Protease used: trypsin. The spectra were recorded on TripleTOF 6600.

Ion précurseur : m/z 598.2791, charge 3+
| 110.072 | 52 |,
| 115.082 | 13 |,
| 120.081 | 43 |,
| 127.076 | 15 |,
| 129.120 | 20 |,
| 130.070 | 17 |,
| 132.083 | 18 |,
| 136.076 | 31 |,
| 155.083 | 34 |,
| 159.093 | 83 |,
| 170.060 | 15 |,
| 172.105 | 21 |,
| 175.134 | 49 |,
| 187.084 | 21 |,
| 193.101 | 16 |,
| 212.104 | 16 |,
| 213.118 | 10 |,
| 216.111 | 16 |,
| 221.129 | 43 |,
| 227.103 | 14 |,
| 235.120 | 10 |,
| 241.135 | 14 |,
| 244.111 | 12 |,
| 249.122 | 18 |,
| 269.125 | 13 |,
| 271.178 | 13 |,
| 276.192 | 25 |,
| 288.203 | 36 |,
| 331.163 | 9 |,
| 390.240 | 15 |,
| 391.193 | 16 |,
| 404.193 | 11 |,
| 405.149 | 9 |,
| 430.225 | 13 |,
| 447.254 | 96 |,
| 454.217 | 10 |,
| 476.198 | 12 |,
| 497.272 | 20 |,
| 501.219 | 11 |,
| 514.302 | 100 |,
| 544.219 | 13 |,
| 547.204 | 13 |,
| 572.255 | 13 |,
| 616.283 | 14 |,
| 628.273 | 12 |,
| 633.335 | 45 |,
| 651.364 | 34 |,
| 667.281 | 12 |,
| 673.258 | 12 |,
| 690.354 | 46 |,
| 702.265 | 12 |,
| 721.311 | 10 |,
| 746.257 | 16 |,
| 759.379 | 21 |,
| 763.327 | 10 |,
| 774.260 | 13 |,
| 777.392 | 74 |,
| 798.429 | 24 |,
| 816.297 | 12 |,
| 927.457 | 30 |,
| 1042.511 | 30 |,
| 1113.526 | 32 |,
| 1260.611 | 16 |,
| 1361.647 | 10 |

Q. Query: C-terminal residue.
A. It is arginine (R).

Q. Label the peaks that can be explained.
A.
imm H	110.07
imm F	120.08
imm Y	136.08
b3	212.10
b4	269.13
y2-NH3	271.18
y2	288.20
y4-NH3	497.27
y4	514.30
y5-H2O	633.34
y5	651.36
y6	798.43
y7	927.46
y8	1042.51
y9	1113.53
y10	1260.61
y11	1361.65

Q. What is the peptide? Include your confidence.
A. GGPGYTFADEFHPELR
Est. probability: 99%